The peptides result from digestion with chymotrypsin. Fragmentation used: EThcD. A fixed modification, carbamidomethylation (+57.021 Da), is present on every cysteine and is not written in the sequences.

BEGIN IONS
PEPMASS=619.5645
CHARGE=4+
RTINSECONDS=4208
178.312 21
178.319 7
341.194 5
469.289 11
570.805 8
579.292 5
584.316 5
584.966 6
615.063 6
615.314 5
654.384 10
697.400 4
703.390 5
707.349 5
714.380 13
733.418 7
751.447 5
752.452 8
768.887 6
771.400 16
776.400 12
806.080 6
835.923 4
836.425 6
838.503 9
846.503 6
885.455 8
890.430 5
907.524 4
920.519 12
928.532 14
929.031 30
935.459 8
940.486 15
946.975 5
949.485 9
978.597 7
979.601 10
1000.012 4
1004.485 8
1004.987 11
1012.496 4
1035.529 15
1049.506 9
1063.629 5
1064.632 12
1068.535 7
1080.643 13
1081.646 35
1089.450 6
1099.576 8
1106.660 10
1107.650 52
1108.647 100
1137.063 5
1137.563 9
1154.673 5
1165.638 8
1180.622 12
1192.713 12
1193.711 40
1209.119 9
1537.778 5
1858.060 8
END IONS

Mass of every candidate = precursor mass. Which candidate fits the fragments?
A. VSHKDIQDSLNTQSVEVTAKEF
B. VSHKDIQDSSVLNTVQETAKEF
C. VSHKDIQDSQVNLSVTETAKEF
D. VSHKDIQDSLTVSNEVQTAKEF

Best fit: D

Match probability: 99%
Interpreted peaks: y18^2+ (1012.496); z5 (579.292); z6 (707.349); z8 (935.459); z9 (1049.506); z14^2+ (768.887); z16^2+ (890.430); z17^2+ (946.975); z18^2+ (1004.485); z19^2+ (1068.535); z20^2+ (1137.063); b16^3+ (584.966); c3 (341.194); c4 (469.289); c5 (584.316); c6 (697.400); c8 (940.486); c10^2+ (570.805); c13^2+ (714.380); c14^2+ (771.400); c15^2+ (835.923); c16^2+ (885.455); c17^2+ (949.485); c18^2+ (1000.012); c19^2+ (1035.529); c20^2+ (1099.576); c21^3+ (776.400); z14+H (1537.778); p-H2O^4+ (615.063); p-NH3^4+ (615.314); c15^2+ isotope (836.425); z18^2+ isotope (1004.987); z20^2+ isotope (1137.563)